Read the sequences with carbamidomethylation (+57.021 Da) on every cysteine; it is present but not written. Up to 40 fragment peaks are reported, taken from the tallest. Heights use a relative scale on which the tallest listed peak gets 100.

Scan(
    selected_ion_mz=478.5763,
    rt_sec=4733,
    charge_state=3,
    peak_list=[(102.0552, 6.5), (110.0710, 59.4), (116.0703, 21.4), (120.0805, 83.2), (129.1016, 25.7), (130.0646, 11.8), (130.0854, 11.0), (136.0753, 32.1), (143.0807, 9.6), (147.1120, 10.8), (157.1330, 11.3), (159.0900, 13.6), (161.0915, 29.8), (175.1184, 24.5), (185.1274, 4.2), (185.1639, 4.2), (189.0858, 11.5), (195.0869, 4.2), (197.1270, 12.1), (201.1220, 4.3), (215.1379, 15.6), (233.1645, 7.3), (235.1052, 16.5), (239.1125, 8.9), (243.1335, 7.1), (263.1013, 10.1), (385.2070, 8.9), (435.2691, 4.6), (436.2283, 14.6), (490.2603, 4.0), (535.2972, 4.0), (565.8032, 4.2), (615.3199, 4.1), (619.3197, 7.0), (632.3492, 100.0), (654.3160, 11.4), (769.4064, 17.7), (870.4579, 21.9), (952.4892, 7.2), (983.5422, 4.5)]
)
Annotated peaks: 110.0710 (H immonium), 120.0805 (F immonium), 161.0915 (a2), 175.1184 (y1), 189.0858 (b2), 197.1270 (int. PV), 215.1379 (int. LT), 235.1052 (int. DF-CO), 239.1125 (int. TH), 263.1013 (int. DF), 385.2070 (y6²⁺), 436.2283 (y3), 535.2972 (y4), 565.8032 (y9²⁺), 615.3199 (y5-NH3), 632.3492 (y5), 769.4064 (y6), 870.4579 (y7), 983.5422 (y8)
Leading candidate: TSDFLTHPVFNR
Probability correct: 99%
Other possibilities: none close
Mods: none
Formula: C65H96N18O19
Monoisotopic mass: 1432.7099 Da
Precursor error: -2.0 ppm

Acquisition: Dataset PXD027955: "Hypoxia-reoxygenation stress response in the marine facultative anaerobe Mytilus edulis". Species: Mytilus edulis. Experimental condition: material: digestive gland mitochondria; extract: phosphoprotein enrichment; treatment: hypoxia-reoxygenation (10 min anoxia, 15 min reoxygenation). Enzymatic digestion was performed using trypsin. Mass spectrometer: Q Exactive.